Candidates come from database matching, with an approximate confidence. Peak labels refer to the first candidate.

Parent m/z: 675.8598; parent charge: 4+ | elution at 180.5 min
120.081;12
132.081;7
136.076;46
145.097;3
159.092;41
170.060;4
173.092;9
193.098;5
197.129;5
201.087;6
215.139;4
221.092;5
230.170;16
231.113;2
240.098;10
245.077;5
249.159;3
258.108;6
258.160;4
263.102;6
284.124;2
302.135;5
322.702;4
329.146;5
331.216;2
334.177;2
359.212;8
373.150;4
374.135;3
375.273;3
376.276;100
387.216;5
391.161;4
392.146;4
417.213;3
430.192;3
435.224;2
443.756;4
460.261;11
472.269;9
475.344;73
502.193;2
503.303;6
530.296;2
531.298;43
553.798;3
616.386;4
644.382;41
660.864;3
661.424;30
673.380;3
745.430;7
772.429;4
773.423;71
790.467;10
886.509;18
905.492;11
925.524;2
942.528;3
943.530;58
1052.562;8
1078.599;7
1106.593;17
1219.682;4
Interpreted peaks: 376.276 -> y(1), 475.344 -> y(2), 661.424 -> y(3), 331.216 -> y(3) 2+, 790.467 -> y(4), 905.492 -> y(5), 1052.562 -> y(6), 359.212 -> b(1), 460.261 -> b(2), 531.298 -> b(3), 644.382 -> b(4), 773.423 -> b(5), 886.509 -> b(6), 943.530 -> b(7), 1106.593 -> b(8), 1219.682 -> b(9), 322.702 -> y(3)-NH3 2+, 925.524 -> b(7)-H2O, 503.303 -> a(3), 616.386 -> a(4), 745.430 -> a(5), 1078.599 -> a(8), 145.097 -> internal TA-CO, 173.092 -> internal TA, 193.098 -> internal GY-CO, 197.129 -> internal LT-H2O, 201.087 -> internal AE, 215.139 -> internal LT, 221.092 -> internal GY, 240.098 -> internal EQ-H2O, 245.077 -> internal DE, 258.108 -> internal EQ, 263.102 -> internal FD, 284.124 -> internal TAE-H2O, 302.135 -> internal TAE, 329.146 -> internal AEQ, 334.177 -> internal LGY, 374.135 -> internal FDE-H2O, 391.161 -> internal QFD, 392.146 -> internal FDE, 430.192 -> internal TAEQ, 435.224 -> internal GYLT, 120.081 -> immonium F, 136.076 -> immonium Y, 159.092 -> immonium W, 230.170 -> intact tag
Ranking:
- [+229.1629]-ETAIELGYLTAEQFDEWVK[+229.1629] (near certain, 99%)
Modified residues: a TMT 6/10/11-plex tag on the N-terminus and a TMT 6/10/11-plex tag on K19; Formula: C119[13C]8H192N24[15N]2O38; Theoretical neutral mass: 2699.4100 Da; Backbone bonds with an ion: 15 of 18; Source protein: Fumarate hydratase, mitochondrial (FH, P07954); Taxon: Homo sapiens; Neutral mass: 2699.410 Da; Order not shown by the fragments: T10-Q13

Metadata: Sample source (organism): Homo sapiens. Recorded for this sample: material: lung tissue; clinical group: never-smoker lung adenocarcinoma without EGFR or ALK alteration; extract: tryptic peptides, high-pH reversed-phase fraction, global proteome; fraction: 11. Proteins were cut into peptides with trypsin. Instrument and fragmentation method: Q Exactive, HCD.